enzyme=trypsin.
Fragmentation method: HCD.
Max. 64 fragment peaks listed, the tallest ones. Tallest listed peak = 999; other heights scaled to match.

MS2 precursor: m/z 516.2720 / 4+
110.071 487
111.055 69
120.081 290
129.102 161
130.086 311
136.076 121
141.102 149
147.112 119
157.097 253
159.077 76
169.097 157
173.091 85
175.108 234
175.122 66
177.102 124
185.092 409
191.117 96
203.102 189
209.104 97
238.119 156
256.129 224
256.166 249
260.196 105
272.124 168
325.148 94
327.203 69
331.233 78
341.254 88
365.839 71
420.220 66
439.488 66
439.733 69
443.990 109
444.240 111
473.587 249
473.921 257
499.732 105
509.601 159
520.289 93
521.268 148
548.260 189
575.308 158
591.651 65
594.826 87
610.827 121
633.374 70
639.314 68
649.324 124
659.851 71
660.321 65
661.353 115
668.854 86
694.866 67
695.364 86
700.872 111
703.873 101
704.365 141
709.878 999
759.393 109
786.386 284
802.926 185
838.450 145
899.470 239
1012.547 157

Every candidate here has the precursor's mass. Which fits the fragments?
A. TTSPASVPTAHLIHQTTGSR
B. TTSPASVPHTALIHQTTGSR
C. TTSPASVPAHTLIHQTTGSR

Answer: A, TTSPASVPTAHLIHQTTGSR. Series b and y, matched ions: 15 for A, 13 for B and 13 for C.

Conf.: 99%
Fragment annotation: 110.07 [immonium H]; 141.10 [internal PA-28]; 159.08 [internal AS]; 169.10 [internal PA]; 173.09 [internal TA]; 175.11 [a2]; 185.09 [b2-18]; 203.10 [b2]; 209.10 [internal AH]; 238.12 [internal SPA-18]; 256.13 [internal SPA]; 272.12 [b3-18]; 420.22 [y4]; 443.99 [y17(4+)]; 444.24 [y17(4+) isotope]; 473.59 [y13(3+)]; 473.92 [y13(3+) isotope]; 520.29 [internal PTAHL]; 521.27 [y5]; 575.31 [y10(2+)]; 591.65 [y17(3+)]; 610.83 [y11(2+)]; 633.37 [internal PTAHLI]; 649.32 [y6]; 661.35 [y12(2+)]; 700.87 [y13-18(2+)]; 709.88 [y13(2+)]; 786.39 [y7]; 802.93 [y15(2+)]; 838.45 [y16(2+)]; 899.47 [y8]; 1012.55 [y9]